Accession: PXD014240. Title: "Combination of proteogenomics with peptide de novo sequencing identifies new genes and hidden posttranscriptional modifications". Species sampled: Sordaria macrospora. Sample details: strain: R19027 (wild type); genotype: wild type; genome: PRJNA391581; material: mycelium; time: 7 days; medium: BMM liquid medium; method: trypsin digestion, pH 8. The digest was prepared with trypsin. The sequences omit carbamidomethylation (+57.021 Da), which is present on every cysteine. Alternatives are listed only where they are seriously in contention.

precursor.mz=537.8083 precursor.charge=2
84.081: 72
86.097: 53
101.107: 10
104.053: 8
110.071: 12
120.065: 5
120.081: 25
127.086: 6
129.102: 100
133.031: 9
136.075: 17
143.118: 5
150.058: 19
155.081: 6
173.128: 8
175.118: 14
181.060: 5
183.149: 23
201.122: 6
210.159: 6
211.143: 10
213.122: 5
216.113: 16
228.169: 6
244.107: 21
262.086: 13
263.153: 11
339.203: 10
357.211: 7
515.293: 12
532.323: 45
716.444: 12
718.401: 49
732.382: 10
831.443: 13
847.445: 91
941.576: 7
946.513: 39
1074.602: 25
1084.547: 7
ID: KVEWPIFR (firm)
PTMs: none; Calculated monoisotopic mass: 1073.6022 Da; Explained intensity: 58%; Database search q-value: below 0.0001; Species: Sordaria macrospora; Measured neutral mass: 1073.602 Da; Order not fixed by the main ion series: P5-F7
Assignments: 84.081: imm K-17, 86.097: imm L/I, 101.107: a1, 120.081: imm F, 175.118: y1, 210.159: b2-18, 211.143: b2-17, 228.169: b2, 339.203: b3-18, 357.211: b3, 515.293: y4-17, 532.323: y4, 718.401: y5, 847.445: y6, 946.513: y7, 1074.602: p